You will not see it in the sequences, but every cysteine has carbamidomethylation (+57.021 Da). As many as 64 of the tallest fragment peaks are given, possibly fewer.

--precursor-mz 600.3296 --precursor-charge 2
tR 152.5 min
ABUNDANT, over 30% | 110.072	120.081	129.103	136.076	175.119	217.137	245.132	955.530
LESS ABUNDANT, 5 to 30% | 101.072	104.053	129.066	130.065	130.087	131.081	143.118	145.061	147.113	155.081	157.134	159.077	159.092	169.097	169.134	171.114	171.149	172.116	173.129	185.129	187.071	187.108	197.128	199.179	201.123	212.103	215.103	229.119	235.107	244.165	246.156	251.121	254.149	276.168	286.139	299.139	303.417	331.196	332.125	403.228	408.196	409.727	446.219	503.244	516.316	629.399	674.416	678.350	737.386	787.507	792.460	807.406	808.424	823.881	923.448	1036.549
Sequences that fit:
* MIYYLLLDR (99%)
Chemical formula: C57H90N12O14S; Calculated monoisotopic mass: 1198.6420 Da; Matched intensity: 34%; Cleavages seen: 6 of 8; Protein: Serine/threonine-protein kinase BRSK1 (BRSK1, Q8TDC3); Position in protein: 349-357; Species: Homo sapiens; Stretches of unproven order: M1-I2, L7-D8
Fragment assignments: y1 (175.12), y3 (403.23), y4 (516.32), y5 (629.40), y6 (792.46), y7 (955.53), b2 (245.13), b3 (408.20), a2 (217.14), immonium M (104.05), immonium Y (136.08)

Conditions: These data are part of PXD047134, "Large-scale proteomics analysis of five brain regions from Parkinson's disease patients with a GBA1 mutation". Sample from Homo sapiens. Conditions of this sample: material: brain tissue; clinical group: idiopathic Parkinson's disease. Proteins were proteolysed with trypsin. Instrument: Q Exactive HF (fragmentation by HCD).